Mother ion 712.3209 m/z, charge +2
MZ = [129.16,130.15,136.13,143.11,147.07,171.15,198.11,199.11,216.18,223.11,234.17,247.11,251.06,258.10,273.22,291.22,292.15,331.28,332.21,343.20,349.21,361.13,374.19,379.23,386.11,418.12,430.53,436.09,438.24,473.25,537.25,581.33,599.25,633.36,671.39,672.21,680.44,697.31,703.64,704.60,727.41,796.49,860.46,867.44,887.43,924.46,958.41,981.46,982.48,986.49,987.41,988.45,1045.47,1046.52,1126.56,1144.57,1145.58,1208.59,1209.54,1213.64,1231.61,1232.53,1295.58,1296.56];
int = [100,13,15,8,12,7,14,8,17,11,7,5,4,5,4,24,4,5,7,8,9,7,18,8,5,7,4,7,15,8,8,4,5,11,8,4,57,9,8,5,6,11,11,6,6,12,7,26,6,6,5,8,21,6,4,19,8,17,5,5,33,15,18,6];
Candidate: KSYGGAYC[Carbamidomethyl]VM[Oxidation]GSK [99%]
Modifications: carbamidomethylation on C8 and oxidation on M10
Elemental formula: C60H94N16O20S2
Mass error: +0.1 ppm
Bond coverage: 11 of 12
Observed mass: 1422.627 Da
Order not shown by the fragments: G5-A6
Annotated peaks:
* 147.07 = y(1)
* 234.17 = y(2)
* 291.22 = y(3)
* 438.24 = y(4)
* 537.25 = y(5)
* 697.31 = y(6)
* 349.21 = y(6)²⁺
* 860.46 = y(7)
* 988.45 = y(9)
* 1045.47 = y(10)
* 1208.59 = y(11)
* 1295.58 = y(12)
* 216.18 = b(2)
* 379.23 = b(3)
* 727.41 = b(7)
* 887.43 = b(8)
* 986.49 = b(9)
* 129.16 = y(1)-H2O
* 273.22 = y(3)-H2O
* 198.11 = b(2)-H2O
* 361.13 = b(3)-H2O
* 418.12 = b(4)-H2O
* 136.13 = imm. Y
* 1046.52 = y(10) M+1
* 1209.54 = y(11) M+1
* 1296.56 = y(12) M+1

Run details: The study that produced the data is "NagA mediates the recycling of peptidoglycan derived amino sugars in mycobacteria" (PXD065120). The sample derives from Mycolicibacterium smegmatis. Recorded for this sample: material: whole cells; medium: Middlebrook 7H9; time: mid-exponential phase (OD600 0.8); genotype: nagA deletion mutant. Protein digestion was performed with trypsin. Mass spectrometer: Orbitrap Fusion. MS2 resolution: low (0.5 m/z tolerance).